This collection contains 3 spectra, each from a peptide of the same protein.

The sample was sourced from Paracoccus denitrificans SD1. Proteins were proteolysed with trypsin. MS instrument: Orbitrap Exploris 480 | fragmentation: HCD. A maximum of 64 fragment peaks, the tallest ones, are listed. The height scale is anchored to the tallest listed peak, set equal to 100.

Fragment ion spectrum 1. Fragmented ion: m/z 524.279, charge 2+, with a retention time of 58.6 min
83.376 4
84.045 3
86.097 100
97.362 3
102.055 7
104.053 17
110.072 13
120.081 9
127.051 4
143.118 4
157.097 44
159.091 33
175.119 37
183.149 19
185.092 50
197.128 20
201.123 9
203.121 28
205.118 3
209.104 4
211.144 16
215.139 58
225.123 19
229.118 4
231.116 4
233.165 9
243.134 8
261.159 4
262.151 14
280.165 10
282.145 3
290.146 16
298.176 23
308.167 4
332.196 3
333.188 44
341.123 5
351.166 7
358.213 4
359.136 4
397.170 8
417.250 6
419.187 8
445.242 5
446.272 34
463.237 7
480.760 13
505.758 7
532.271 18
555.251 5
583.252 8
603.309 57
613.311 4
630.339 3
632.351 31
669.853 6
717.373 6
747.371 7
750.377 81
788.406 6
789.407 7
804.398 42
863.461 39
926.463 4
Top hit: SPLFALEDR 99%
Peak assignments:
83.376 4 unassigned
84.045 3 imm E-H2O
86.097 100 imm L/I
97.362 3 unassigned
102.055 7 imm E
104.053 17 unassigned
110.072 13 unassigned
120.081 9 imm F
127.051 4 unassigned
143.118 4 unassigned
157.097 44 a2
159.091 33 unassigned
175.119 37 y1
183.149 19 int PL-CO
185.092 50 b2
197.128 20 unassigned
201.123 9 unassigned
203.121 28 unassigned
205.118 3 unassigned
209.104 4 unassigned
211.144 16 int PL
215.139 58 unassigned
225.123 19 unassigned
229.118 4 unassigned
231.116 4 unassigned
233.165 9 int LF-CO
243.134 8 unassigned
261.159 4 int LF
262.151 14 unassigned
280.165 10 b3-H2O
282.145 3 unassigned
290.146 16 y2
298.176 23 b3
308.167 4 unassigned
332.196 3 int LFA
333.188 44 unassigned
341.123 5 unassigned
351.166 7 unassigned
358.213 4 int PLF
359.136 4 unassigned
397.170 8 unassigned
417.250 6 a4
419.187 8 y3
445.242 5 b4
446.272 34 unassigned
463.237 7 unassigned
480.760 13 y8(2+)
505.758 7 unassigned
532.271 18 y4
555.251 5 unassigned
583.252 8 unassigned
603.309 57 y5
613.311 4 unassigned
630.339 3 unassigned
632.351 31 unassigned
669.853 6 unassigned
717.373 6 unassigned
747.371 7 unassigned
750.377 81 y6
788.406 6 unassigned
789.407 7 unassigned
804.398 42 unassigned
863.461 39 y7
926.463 4 unassigned
Apparently also in the isolation window: ELGDWLASR, 2+, precursor 523.77. Ions: 243.134 (b2) | 262.151 (y2) | 333.188 (y3) | 446.272 (y4) | 632.351 (y5) | 804.398 (y7)

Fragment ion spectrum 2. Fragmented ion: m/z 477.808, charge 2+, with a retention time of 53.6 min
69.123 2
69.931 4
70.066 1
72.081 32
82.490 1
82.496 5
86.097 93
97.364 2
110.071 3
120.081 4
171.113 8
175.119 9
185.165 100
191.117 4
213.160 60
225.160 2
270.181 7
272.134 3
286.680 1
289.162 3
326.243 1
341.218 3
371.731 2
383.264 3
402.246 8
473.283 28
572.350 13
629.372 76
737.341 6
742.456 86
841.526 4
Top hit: LVIGVAINR 99%
Peak assignments:
69.123 2 unassigned
69.931 4 unassigned
70.066 1 unassigned
72.081 32 imm V
82.490 1 unassigned
82.496 5 unassigned
86.097 93 imm L/I
97.364 2 unassigned
110.071 3 unassigned
120.081 4 unassigned
171.113 8 int IG
175.119 9 y1
185.165 100 a2
191.117 4 unassigned
213.160 60 b2
225.160 2 unassigned
270.181 7 int VIG
272.134 3 y2-NH3
286.680 1 y5(2+)
289.162 3 y2
326.243 1 b3
341.218 3 int IGVA
371.731 2 y7(2+)
383.264 3 b4
402.246 8 y3
473.283 28 y4
572.350 13 y5
629.372 76 y6
737.341 6 unassigned
742.456 86 y7
841.526 4 y8

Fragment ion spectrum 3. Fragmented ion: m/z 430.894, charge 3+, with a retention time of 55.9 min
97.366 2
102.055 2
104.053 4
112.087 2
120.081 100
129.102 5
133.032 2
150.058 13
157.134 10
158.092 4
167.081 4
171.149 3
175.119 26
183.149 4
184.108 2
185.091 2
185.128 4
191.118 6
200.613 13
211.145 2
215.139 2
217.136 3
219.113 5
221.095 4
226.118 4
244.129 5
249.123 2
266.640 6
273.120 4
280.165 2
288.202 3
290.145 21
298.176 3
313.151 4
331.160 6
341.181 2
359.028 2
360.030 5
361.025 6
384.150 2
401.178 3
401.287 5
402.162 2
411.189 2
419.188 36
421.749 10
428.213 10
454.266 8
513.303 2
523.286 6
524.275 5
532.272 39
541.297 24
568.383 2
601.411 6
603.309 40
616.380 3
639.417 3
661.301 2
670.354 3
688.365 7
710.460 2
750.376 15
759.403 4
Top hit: DKSPLFALEDR 99%
Peak assignments:
97.366 2 unassigned
102.055 2 imm E
104.053 4 unassigned
112.087 2 imm R-NH3
120.081 100 imm F
129.102 5 unassigned
133.032 2 unassigned
150.058 13 unassigned
157.134 10 int AL-CO
158.092 4 y1-NH3
167.081 4 int SP-H2O
171.149 3 unassigned
175.119 26 y1
183.149 4 int PL-CO
184.108 2 unassigned
185.091 2 int SP
185.128 4 int AL
191.118 6 int FA-CO
200.613 13 unassigned
211.145 2 int PL
215.139 2 unassigned
217.136 3 unassigned
219.113 5 int FA
221.095 4 unassigned
226.118 4 b2-H2O
244.129 5 b2
249.123 2 unassigned
266.640 6 y4(2+)
273.120 4 y2-NH3
280.165 2 int SPL-H2O
288.202 3 unassigned
290.145 21 y2
298.176 3 int SPL
313.151 4 b3-H2O
331.160 6 b3
341.181 2 unassigned
359.028 2 unassigned
360.030 5 unassigned
361.025 6 unassigned
384.150 2 unassigned
401.178 3 y3-H2O
401.287 5 unassigned
402.162 2 y3-NH3
411.189 2 b4-NH3
419.188 36 y3
421.749 10 unassigned
428.213 10 b4
454.266 8 unassigned
513.303 2 a5
523.286 6 b5-H2O
524.275 5 y9(2+)
532.272 39 y4
541.297 24 b5
568.383 2 unassigned
601.411 6 unassigned
603.309 40 y5
616.380 3 unassigned
639.417 3 unassigned
661.301 2 unassigned
670.354 3 b6-H2O
688.365 7 b6
710.460 2 unassigned
750.376 15 y6
759.403 4 b7

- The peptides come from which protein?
  Phosphopantetheine adenylyltransferase (coaD, A1BAJ6).

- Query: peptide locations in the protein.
  LVIGVAINR (31-39), DKSPLFALEDR (40-50), SPLFALEDR (42-50).

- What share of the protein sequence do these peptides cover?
  The covered part amounts to 20 of 164 residues (12%).